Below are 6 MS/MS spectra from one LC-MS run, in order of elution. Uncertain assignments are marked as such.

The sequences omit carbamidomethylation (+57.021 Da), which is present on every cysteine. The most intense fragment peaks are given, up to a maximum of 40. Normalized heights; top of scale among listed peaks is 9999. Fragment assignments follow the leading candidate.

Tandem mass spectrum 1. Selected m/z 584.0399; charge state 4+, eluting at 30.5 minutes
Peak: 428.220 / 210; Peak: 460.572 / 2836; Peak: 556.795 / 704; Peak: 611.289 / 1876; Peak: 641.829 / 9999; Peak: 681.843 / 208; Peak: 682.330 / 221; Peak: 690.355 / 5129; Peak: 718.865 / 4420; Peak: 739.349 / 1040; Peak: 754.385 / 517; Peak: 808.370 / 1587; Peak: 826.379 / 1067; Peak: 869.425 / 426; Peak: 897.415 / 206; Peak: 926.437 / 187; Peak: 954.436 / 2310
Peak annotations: 556.795 [y11 2+], 641.829 [y13 2+ +P[+15.9949]G], 428.220 [y13 3+], 690.355 [y14 2+ +P], 460.572 [y14 3+], 718.865 [y15 2+ +G], 754.385 [y16 2+ +A], 611.289 [b6], 682.330 [b7 +A], 739.349 [b8 +G], 826.379 [b9 +S], 897.415 [b10 +A], 954.436 [b11 +G], 681.843 [y14-NH3 2+], 808.370 [b9-H2O], 869.425 [a10], 926.437 [a11]
Match: RGPNGEAGSAGPP[+15.9949]GPP[+15.9949]GLRGSP[+15.9949]GSR (35%)
Neutral mass: 2332.130 Da

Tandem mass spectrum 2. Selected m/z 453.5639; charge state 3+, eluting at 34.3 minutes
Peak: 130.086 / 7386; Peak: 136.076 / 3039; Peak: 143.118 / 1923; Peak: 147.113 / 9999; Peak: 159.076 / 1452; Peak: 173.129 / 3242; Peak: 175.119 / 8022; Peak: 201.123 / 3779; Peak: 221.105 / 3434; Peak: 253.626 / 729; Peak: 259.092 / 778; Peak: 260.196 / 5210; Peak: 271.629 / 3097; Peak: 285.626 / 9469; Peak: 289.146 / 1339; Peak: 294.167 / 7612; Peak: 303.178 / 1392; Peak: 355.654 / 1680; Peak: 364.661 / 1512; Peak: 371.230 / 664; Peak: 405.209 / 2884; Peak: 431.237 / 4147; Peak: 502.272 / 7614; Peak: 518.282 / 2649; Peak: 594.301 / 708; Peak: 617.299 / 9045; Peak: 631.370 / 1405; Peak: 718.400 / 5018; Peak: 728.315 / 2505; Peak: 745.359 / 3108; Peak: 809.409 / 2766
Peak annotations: 147.113 [y1 +K], 260.196 [y2 +L], 518.282 [y4 +Q[+0.9840]E], 631.370 [y5 +L], 718.400 [y6 +S], 294.167 [b2 +RH], 221.105 [b3 2+ +M[+15.9949]], 285.626 [b4 2+ +E], 728.315 [b6 +AS], 364.661 [b6 2+], 130.086 [y1-NH3], 371.230 [y3-H2O], 355.654 [b6-H2O 2+], 159.076 [int AS], 173.129 [int SL-CO], 201.123 [int SL], 259.092 [int Q[+0.9840]E]
Match: RHM[+15.9949]EASLQ[+0.9840]ELK (99%)
Molecular formula: C56H95N17O20S
Neutral mass: 1357.670 Da

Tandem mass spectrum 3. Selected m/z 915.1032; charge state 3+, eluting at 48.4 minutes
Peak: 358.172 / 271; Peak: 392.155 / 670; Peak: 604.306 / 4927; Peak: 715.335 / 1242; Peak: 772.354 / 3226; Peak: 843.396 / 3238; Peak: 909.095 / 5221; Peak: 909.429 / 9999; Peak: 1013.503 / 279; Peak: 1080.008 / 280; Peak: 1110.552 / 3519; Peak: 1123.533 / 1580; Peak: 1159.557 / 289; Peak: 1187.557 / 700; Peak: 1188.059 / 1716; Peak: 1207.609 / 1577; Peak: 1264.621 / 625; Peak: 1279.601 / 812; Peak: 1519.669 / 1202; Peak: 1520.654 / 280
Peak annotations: 715.335 [y7], 358.172 [y7 2+], 772.354 [y8 +G], 843.396 [y9 +A], 1013.503 [y11 +GL], 1110.552 [y12 +P], 1207.609 [y13 +P], 604.306 [y13 2+], 1264.621 [y14 +G], 1080.008 [y23 2+], 1123.533 [y24 2+ +S], 1187.557 [y26 2+ +GA], 1279.601 [y28 2+ +PS], 1519.669 [b17-NH3], 909.095 [parent-H2O 3+], 909.429 [parent-NH3 3+], 1188.059 [y26 2+ iso1]
Match: QGPSGASGERGPP[+15.9949]GPMGPPGLAGPP[+15.9949]GESGR (30%)
Neutral mass: 2742.288 Da

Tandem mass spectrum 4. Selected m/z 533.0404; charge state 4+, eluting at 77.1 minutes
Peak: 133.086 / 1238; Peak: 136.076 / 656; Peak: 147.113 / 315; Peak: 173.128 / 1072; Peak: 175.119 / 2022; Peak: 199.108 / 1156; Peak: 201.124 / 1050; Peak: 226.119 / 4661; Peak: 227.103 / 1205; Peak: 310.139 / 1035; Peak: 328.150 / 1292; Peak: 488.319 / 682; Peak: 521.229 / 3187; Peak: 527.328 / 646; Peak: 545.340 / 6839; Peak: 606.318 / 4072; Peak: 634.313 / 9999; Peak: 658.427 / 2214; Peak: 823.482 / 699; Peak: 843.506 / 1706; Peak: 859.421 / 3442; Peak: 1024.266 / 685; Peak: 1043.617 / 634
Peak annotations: 175.119 [y1 +R], 488.319 [y4 +TVL], 545.340 [y5 +G], 658.427 [y6 +L], 843.506 [y8 +GQ], 1043.617 [y10 +TV], 521.229 [b4], 634.313 [b5 +L], 859.421 [b7 +PQ], 527.328 [y5-H2O], 606.318 [a5], 173.128 [int TV-CO], 199.108 [int PE-CO], 201.124 [int TV], 226.119 [int PQ], 227.103 [int PE], 310.139 [int PET-H2O], 328.150 [int PET]
Match: RFCGLPQPETVGQLGTVLR picked at isotope +1 (99%)
Molecular formula: C93H154N28O27S
Neutral mass: 2128.132 Da (M+1 peak)

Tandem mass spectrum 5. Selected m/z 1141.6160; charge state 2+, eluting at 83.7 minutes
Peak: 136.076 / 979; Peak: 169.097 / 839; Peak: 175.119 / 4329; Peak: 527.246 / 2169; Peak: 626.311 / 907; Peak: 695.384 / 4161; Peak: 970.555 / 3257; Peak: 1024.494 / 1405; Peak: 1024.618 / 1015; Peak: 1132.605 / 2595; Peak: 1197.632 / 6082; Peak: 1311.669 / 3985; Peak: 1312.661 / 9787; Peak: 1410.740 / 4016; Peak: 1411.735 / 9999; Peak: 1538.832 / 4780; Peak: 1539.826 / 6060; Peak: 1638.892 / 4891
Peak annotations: 175.119 [y1 +R], 695.384 [y5], 1197.632 [y10], 1311.669 [y11 +N], 1410.740 [y12 +V], 1538.832 [y13 +K], 970.555 [b10], 527.246 [b6-H2O], 626.311 [b7-H2O], 1132.605 [parent-NH3 2+], 136.076 [Y immonium], 1312.661 [y11 iso1], 1411.735 [y12 iso1], 1539.826 [y13 iso1]
Match: DALSASVVKVNSQSLSPYLFR picked at isotope +1 (90%)
Molecular formula: C102H165N27O32
Neutral mass: 2281.217 Da (M+1 peak)

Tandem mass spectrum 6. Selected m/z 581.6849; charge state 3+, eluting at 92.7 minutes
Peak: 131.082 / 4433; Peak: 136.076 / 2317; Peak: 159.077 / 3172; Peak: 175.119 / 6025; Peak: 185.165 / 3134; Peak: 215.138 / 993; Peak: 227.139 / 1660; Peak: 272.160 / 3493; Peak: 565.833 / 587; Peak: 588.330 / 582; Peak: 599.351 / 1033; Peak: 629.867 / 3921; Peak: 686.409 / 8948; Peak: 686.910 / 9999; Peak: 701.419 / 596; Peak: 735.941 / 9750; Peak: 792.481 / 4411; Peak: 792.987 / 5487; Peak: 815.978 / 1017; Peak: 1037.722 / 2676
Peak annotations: 175.119 [y1 +R], 599.351 [y5], 565.833 [y9 2+], 629.867 [y10 2+ +Q], 686.409 [y11 2+ +L], 735.941 [y12 2+ +V], 792.481 [y13 2+ +L], 159.077 [b2 +SA], 272.160 [b3 +L], 131.082 [a2], 136.076 [Y immonium], 686.910 [y11 2+ iso1], 792.987 [y13 2+ iso1]
Match: SALVLQYLRVPLVDR picked at isotope +1 (99%)
Molecular formula: C80H136N22O21
Neutral mass: 1742.033 Da (M+1 peak)

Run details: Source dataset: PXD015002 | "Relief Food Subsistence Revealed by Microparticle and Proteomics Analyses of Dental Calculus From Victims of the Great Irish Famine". Sample organism: Homo sapiens. Experimental condition: material: dental calculus (archaeological). The enzyme used for digestion was trypsin. Instrument for these spectra: Q Exactive.